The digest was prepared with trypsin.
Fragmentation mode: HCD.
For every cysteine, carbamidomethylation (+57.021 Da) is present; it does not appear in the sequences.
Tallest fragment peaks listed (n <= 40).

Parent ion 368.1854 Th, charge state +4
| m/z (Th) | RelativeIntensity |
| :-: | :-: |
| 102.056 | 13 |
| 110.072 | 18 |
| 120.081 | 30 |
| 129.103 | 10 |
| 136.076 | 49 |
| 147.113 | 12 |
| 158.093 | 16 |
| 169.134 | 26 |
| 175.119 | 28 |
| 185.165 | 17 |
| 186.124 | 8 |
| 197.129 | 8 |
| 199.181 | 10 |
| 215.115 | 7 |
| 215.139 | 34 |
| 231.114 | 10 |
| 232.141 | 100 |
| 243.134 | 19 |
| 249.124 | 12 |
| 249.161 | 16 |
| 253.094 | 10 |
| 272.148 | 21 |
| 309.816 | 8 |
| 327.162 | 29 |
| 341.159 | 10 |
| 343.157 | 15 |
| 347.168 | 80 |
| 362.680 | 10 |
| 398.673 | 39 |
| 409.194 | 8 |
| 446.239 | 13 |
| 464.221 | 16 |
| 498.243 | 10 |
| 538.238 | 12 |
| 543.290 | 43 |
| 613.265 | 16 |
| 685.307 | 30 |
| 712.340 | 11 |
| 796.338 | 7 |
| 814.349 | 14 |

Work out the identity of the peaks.
102.056  immonium E
110.072  immonium H
120.081  immonium F
158.093  y1-NH3
169.134  int. PV-CO
175.119  y1
197.129  int. PV
215.115  y2-NH3
215.139  a2
232.141  y2
243.134  b2
253.094  int. HD
272.148  y5++
309.816  b7+++
347.168  y3
409.194  int. RHD
446.239  y4
464.221  b7++
538.238  int. ERHD
543.290  y5

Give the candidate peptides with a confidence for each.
{"LEFERHDPVDGR": "99%"}

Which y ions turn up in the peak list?
y1, y2, y3, y4 and y5.

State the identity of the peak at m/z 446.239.
You are looking at y4 at m/z 446.239, which corresponds to the last 4 residues (VDGR), charge 1+.